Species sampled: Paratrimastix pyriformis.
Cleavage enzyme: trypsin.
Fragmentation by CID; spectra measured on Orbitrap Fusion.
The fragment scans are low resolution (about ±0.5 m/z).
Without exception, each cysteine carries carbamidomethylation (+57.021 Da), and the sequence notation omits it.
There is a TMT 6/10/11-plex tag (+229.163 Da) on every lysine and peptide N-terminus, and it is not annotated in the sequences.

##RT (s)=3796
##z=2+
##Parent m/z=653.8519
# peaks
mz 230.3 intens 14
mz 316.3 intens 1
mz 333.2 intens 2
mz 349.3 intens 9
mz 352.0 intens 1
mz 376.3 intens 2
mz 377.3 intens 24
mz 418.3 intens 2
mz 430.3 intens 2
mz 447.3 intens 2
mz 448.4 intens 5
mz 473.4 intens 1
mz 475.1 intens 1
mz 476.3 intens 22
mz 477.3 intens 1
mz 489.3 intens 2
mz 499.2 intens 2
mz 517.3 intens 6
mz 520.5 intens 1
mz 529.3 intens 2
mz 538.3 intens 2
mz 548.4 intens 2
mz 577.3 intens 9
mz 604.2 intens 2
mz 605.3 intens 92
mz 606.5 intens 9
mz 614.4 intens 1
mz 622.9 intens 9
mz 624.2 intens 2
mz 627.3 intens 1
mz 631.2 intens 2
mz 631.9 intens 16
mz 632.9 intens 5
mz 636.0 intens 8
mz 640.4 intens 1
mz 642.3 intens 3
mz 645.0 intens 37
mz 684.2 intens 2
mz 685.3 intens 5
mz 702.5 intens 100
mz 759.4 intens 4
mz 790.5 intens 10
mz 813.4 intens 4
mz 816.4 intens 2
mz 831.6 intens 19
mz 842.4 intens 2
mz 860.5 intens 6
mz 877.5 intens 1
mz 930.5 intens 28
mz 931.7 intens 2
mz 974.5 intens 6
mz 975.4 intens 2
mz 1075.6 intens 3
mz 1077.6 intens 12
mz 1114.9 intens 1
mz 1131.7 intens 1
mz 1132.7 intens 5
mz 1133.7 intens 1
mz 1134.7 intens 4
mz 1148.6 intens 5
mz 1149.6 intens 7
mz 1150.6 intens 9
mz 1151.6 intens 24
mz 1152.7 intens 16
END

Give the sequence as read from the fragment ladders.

The precursor is at m/z 653.8519, its charge is 2+, and its neutral mass is 1305.689 Da.

y series, reading in from the C-terminus, initial value water plus a proton (19.018):
y 333.2: +314.2 = a gap, perhaps Q + W
y 447.3: +114.1 = N
y 605.3: +158.0 = a gap, perhaps A + S, or G + T
y 831.6: +226.3 = a gap, perhaps E + P, or L/I + L/I
y 930.5: +98.9 = V
Going from the last y ion to the whole peptide (MH+): 376.2 = F with the terminal +229.16

b ladder, starting at 1.007 for a proton, read from the N-terminus:
b1 377.3: +376.3 = F with the terminal +229.16
b2 476.3: +99.0 = V
b 759.4: +283.1 = a gap, perhaps P + W
b 860.5: +101.1 = T
b 974.5: +114.0 = N
b 1075.6: +101.1 = T
b 1132.7: +57.1 = G
MH+ - H2O - last b ion: 156.0 = R

From b 759.4, y 605.3 and the neutral mass: 57.0 = G

Result: FV(226.3 Da)GTNTGR, incomplete where a mass is shown.

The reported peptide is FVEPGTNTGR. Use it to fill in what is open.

EP weighs 226.095, for the gap of 226.3.
Its calculated mass is 1305.688 Da, and the precursor gives 1305.689.

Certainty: near certain, 99%
Peak annotations: 333.2 [y3]; 349.3 [a1]; 377.3 [b1]; 430.3 [y4-17]; 447.3 [y4]; 448.4 [a2]; 476.3 [b2]; 477.3 [b2 13C]; 577.3 [a3]; 605.3 [y6]; 645.0 [parent-18^2]; 685.3 [y7-17]; 702.5 [b4 or y7]; 759.4 [b5]; 813.4 [y8-18]; 831.6 [y8]; 842.4 [b6-18]; 860.5 [b6]; 930.5 [y9]; 974.5 [b7]; 975.4 [b7 13C]; 1075.6 [b8]; 1132.7 [b9]; 1133.7 [b9 13C]